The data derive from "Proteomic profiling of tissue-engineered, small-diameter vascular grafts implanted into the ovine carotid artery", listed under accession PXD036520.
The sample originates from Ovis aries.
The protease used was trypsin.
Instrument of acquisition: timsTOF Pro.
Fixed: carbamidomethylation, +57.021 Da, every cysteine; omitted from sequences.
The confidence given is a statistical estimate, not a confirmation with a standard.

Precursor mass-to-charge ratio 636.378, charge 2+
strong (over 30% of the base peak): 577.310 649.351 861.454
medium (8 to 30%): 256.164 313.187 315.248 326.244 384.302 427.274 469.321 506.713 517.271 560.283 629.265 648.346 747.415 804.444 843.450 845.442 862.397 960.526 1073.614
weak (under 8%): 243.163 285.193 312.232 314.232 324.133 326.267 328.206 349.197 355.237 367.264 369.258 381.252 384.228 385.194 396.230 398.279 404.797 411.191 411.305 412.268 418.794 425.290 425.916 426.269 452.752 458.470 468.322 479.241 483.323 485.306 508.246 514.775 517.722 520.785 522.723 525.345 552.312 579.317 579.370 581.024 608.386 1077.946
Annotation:
577.31	y5
648.35	y6 +A
747.42	y7 +V
804.44	y8 +G
861.45	y9 +G
960.53	y10 +V
1073.61	y11 +L
312.23	b3 +VVL
468.32	b5 +VG
525.35	b6 +G
560.28	y5-NH3
843.45	y9-H2O
313.19	internal VGGV
Top hit: VVLVGGVAPASFR
ID confidence: almost certain, 99%
Modified residues: none
Monoisotopic mass: 1270.7398 Da
Share of listed intensity explained: 48%
Cleavages seen: 7 of 12
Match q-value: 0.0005
Order not fixed by the main ion series: P9-R13